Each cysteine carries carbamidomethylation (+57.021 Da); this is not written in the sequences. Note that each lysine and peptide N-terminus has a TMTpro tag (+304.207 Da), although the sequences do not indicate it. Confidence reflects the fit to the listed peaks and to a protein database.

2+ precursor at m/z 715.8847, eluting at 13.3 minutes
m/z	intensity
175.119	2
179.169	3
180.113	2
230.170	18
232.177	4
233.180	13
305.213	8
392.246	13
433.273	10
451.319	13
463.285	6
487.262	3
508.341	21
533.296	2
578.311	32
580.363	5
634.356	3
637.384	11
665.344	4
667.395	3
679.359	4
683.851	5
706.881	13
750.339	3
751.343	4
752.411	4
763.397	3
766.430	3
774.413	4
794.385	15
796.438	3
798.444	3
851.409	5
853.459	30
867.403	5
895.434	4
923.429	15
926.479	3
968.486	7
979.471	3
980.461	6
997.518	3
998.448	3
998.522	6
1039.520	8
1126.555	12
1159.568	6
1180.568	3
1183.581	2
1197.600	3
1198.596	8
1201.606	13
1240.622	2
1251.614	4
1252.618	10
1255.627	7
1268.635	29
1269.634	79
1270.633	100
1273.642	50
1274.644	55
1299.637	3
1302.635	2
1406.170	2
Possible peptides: {"SADSEEGK": 0.99}
Elemental formula: C47[13C]14H101N11[15N]4O23
Calculated mass: 1429.7546 Da
Mass error: +0.2 ppm
Backbone bonds with an ion: 7 of 7
Specificity: one end was not made by the enzyme
Explained peaks: 305.213 = tag ion | 392.246 = b1 | 451.319 = y1 | 463.285 = b2 | 508.341 = y2 | 578.311 = b3 | 637.384 = y3 | 665.344 = b4 | 706.881 = precursor-18^2 | 766.430 = y4 | 794.385 = b5 | 853.459 = y5 | 895.434 = a6 | 923.429 = b6 | 968.486 = y6 | 1039.520 = y7

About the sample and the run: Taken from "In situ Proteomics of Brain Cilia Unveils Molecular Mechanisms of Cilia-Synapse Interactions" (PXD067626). The material is from Mus musculus. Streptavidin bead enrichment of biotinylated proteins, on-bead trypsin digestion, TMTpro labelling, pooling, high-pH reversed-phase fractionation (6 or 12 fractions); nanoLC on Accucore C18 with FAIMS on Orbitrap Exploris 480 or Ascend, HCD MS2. Sample conditions: extract: streptavidin-enriched biotinylated proteins; fraction: fraction 1. Digested with trypsin. Which fragmentation method? HCD.